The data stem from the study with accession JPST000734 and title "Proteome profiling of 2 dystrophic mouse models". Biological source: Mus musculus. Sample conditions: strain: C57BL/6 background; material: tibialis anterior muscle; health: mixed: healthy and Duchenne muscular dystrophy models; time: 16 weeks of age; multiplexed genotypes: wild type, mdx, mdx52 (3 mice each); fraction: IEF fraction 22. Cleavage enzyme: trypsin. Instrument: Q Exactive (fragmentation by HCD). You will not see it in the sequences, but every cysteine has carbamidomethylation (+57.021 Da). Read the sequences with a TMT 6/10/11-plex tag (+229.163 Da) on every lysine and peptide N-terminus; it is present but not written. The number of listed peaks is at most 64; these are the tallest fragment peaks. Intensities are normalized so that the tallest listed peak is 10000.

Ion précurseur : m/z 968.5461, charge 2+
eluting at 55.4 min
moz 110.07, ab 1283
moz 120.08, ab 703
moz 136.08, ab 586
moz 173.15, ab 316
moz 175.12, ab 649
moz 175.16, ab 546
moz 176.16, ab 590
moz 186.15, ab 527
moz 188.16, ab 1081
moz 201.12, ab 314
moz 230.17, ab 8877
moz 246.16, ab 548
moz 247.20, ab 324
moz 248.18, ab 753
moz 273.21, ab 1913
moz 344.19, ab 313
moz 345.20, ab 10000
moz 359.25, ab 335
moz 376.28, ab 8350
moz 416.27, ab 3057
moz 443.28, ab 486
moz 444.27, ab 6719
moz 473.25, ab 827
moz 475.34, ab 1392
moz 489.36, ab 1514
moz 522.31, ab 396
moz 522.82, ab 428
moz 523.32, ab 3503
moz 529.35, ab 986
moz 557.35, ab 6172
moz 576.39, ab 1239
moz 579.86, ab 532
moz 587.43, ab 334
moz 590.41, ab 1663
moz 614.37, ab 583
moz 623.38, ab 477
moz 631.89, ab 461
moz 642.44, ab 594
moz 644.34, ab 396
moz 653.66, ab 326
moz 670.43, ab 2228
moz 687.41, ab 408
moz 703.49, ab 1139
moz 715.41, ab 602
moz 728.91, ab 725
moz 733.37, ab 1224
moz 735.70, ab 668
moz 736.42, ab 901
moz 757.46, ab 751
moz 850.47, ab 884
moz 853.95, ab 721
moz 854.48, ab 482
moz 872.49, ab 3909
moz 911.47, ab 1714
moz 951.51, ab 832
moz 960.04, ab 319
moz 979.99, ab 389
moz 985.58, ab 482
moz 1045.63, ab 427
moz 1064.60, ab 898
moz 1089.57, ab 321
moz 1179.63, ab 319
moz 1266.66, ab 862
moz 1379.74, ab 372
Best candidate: DVLLSDLTNCTVK
Confidence: 99%
Modified residues: only the fixed ones; Calculated monoisotopic mass: 1935.0753 Da; Precursor error: +1.2 ppm; Bonds covered: 12 of 12; Protein match: Tubulin-specific chaperone C (Tbcc, Q8VCN9); Protein positions: 200-212; Protein's organism: Mus musculus
Labelled peaks: 376.28: y1+, 475.34: y2+, 576.39: y3+, 736.42: y4+, 850.47: y5+, 951.51: y6+, 1064.60: y7+, 1179.63: y8+, 1266.66: y9+, 1379.74: y10+, 345.20: b1+, 444.27: b2+, 557.35: b3+, 670.43: b4+, 757.46: b5+, 872.49: b6+, 985.58: b7+, 359.25: y1-NH3+, 854.48: b6-H2O+, 416.27: a2+, 529.35: a3+, 642.44: a4+, 960.04: precursor-NH3++, 201.12: LS internal, 230.17: whole tag